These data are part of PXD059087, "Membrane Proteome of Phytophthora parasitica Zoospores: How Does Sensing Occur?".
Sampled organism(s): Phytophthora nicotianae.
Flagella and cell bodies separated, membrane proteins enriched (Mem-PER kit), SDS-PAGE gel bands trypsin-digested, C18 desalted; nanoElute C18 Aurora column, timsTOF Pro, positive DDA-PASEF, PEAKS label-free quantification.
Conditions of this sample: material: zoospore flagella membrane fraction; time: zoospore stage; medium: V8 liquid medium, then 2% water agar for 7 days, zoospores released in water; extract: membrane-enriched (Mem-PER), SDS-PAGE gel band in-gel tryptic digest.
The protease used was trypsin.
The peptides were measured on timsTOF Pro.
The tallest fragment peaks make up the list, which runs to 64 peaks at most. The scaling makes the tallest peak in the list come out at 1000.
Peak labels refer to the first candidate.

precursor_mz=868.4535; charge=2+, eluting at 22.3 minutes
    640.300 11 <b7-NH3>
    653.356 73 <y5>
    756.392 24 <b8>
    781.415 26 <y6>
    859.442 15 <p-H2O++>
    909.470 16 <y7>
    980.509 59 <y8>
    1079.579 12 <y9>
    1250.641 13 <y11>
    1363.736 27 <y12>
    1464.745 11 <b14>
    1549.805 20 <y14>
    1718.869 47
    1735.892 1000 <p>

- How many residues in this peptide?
  16 residues long.

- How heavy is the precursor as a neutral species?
  Subtract 1.00728 from the m/z and multiply the result by 2: 1734.892 Da.

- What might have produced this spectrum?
  #1 VSADLGNVAQQPFHPR, high